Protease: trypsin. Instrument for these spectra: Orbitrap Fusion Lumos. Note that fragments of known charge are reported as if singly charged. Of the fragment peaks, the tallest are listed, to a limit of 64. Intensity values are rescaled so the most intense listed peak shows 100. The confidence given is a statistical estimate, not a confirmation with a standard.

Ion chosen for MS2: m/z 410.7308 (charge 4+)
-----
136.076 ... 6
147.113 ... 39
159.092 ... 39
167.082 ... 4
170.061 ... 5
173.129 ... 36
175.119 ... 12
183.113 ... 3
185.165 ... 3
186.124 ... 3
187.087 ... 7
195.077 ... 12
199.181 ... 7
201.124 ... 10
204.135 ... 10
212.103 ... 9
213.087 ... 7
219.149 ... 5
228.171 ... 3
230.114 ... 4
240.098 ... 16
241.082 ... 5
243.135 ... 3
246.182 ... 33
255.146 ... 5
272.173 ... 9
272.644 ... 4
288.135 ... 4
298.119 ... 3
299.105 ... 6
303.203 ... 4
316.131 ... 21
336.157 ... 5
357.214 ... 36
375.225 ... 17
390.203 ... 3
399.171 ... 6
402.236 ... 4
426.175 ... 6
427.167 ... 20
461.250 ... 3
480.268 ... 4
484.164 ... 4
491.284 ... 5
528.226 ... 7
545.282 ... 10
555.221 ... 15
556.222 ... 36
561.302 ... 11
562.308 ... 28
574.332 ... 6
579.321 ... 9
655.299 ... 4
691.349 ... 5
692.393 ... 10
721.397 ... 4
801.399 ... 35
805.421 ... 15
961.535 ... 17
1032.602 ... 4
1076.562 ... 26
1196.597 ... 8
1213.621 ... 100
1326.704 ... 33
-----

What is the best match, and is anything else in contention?
1. TVILHDRPEVAHPR - 0.99

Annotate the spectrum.
175.119 y(1)
272.173 y(2)
480.268 y(4)
961.535 y(8)
1076.562 y(9)
1213.621 y(10)
1326.704 y(11)
201.124 b(2)
255.146 y(2)-17
562.308 y(5)-17
691.349 y(6)-17
1196.597 y(10)-17
183.113 b(2)-18
173.129 a(2)